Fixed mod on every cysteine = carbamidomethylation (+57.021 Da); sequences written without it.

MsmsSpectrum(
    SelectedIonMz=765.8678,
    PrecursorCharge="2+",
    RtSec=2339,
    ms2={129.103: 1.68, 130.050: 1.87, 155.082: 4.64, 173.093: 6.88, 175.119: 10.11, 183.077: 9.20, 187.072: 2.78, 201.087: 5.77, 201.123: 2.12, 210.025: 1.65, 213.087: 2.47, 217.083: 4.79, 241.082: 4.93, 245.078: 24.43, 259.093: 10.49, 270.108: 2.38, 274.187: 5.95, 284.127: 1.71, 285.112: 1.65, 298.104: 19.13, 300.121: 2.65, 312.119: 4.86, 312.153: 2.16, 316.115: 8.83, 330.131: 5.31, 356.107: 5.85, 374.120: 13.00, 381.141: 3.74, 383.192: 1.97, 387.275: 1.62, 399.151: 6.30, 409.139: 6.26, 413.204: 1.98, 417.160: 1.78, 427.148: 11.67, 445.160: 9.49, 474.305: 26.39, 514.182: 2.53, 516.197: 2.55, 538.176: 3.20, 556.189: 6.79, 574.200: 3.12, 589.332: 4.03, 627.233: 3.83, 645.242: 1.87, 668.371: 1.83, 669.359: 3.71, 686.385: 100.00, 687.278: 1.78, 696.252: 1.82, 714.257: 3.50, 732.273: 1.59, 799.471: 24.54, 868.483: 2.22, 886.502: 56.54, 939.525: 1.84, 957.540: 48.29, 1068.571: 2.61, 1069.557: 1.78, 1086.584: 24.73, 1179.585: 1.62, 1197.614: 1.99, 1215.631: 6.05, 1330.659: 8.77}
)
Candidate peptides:
1. EADEEASLPDSIVR, probability 99%
Theoretical neutral mass: 1529.7209 Da
Bonds covered: 12 of 13
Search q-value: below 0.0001
Source protein: Nudix hydrolase domain-containing protein (FUG_LOCUS72753, A0A4E9EAW1)
Location: 264-277
Taxon: Gibberella zeae
Precursor neutral mass: 1529.721 Da
Ions assigned: a2 173.093, y1 175.119, b2-H2O 183.077, int(AD) 187.072, b2 201.087, int(SL) 201.123, int(PD) 213.087, int(DE-CO) 217.083, int(EE-H2O) 241.082, int(DE) 245.078, int(EE) 259.093, y2 274.187, b3-H2O 298.104, int(PDS) 300.121, int(EEA-H2O) 312.119, b3 316.115, int(EEA) 330.131, int(DEE-H2O) 356.107, int(DEE) 374.120, y3 387.275, int(SLPD) 413.204, b4-H2O 427.148, b4 445.160, y4 474.305, b5-H2O 556.189, b5 574.200, y5 589.332, b6-H2O 627.233, b6 645.242, y6-H2O 668.371, y6-NH3 669.359, y6 686.385, b7-H2O 714.257, b7 732.273, y7 799.471, y8-H2O 868.483, y8 886.502, y9-H2O 939.525, y9 957.540, y10-H2O 1068.571, y10-NH3 1069.557, y10 1086.584, y11-H2O 1197.614, y11 1215.631, y12 1330.659

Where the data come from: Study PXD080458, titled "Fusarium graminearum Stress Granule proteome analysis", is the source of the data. This one is from Fusarium graminearum. The study characterises heat shock-induced stress granule-like structures in the wheat pathogen Fusarium graminearum, using purification followed by RNA-seq and proteomics. Proteins in the stress granule-enriched fraction were compared with whole-cell lysate under heat shock to find putative stress granule components, such as the mRNA export factor FgYra1. Experimental condition: extract: stress granule-enriched fraction. Peptides were produced with trypsin as the protease. Instrument = Q Exactive.